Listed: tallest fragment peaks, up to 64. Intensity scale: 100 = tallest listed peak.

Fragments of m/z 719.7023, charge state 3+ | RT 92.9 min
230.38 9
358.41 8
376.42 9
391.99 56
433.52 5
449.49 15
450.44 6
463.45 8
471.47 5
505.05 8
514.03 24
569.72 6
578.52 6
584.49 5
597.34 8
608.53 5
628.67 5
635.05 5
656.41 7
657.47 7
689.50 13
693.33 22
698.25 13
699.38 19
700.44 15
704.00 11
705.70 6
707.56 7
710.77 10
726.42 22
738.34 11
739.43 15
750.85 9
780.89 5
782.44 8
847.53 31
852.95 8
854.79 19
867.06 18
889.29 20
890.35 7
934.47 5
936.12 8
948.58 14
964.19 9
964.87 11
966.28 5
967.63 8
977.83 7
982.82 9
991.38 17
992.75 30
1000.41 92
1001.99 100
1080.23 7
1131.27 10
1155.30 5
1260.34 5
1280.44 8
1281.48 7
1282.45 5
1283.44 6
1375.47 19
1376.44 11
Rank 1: [TMT6plex]-GYFEYIEEN[Deamidated]K[TMT6plex]YSR [99%]
Modified residues: a TMT 6/10/11-plex tag on the N-terminus, deamidation on N9 and a TMT 6/10/11-plex tag on K10
Calculated mass: 2156.0832 Da
Precursor mass error: +0.9 ppm
Protein match: Heterogeneous nuclear ribonucleoprotein U (HNRNPU, Q00839)
Taxon: Homo sapiens
Observed mass: 2156.085 Da
Stretches of unproven order: S12-R13
Explained peaks:
391.99	y4^2
514.03	y6^2
726.42	b4
889.29	b5
854.79	y11^2
1375.47	b9
867.06	b10^2
948.58	b11^2
698.25	a4
1376.44	b9 isotope
1131.27	b7
982.82	b12-H2O^2
597.34	b3
936.12	y12^2
782.44	y4
890.35	b5 isotope
578.52	y7^2
1260.34	b8
635.05	y8^2
1155.30	y7
780.89	y10^2

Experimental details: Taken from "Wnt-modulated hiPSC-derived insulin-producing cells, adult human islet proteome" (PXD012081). The biological source of the sample is Homo sapiens. Sample conditions: run type: fraction series; material: hiPSC-derived pancreatic endocrine cells and adult pancreatic islets (mixed in TMT pool); extract: basic pH reversed-phase peptide fraction. Digestion enzyme: trypsin. Mass spectrometer: Orbitrap Fusion. Fragmentation method: CID. Fragment tolerance: 0.5 m/z.